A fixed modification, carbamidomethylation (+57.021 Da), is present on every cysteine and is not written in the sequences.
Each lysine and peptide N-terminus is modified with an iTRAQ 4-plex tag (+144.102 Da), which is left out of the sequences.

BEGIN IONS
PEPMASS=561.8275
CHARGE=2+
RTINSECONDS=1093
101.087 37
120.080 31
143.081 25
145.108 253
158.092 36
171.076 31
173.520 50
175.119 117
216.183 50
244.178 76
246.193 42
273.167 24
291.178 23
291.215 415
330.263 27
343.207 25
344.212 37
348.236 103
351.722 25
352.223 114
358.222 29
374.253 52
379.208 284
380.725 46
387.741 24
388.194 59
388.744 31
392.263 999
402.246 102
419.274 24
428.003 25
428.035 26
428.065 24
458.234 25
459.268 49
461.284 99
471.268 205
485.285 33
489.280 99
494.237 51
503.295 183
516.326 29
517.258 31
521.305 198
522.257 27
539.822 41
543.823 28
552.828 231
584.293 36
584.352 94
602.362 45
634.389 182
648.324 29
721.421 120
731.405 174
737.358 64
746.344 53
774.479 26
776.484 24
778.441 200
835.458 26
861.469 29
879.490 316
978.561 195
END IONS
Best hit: VTGSLETK - 90%
Mods: only the fixed ones | Mass error: -11.7 ppm | Explained intensity: 66% | Backbone bonds with an ion: 7 of 7 | Observed mass: 1121.640 Da
Ions assigned:
y2 392.263
y1 291.215
y7 879.490
cleaved tag 145.108
parent-H2O^2 552.828
b4-H2O 471.268
y6 778.441
y3 521.305
y3-H2O 503.295
y4 634.389
b6 731.405
y5 721.421
b3 402.246
b4 489.280
a4 461.284
b5-H2O 584.352
b1 244.178
a3 374.253
a1 216.183
b5 602.362

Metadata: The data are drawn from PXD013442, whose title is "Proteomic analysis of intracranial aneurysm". The biological material was derived from Homo sapiens. Sample conditions: material: brain vessel tissue; groups in itraq mix: control and three intracranial aneurysm subgroups (pooled). Proteins were subjected to digestion with trypsin. Peptides were fragmented with HCD and the spectra were recorded on LTQ Orbitrap.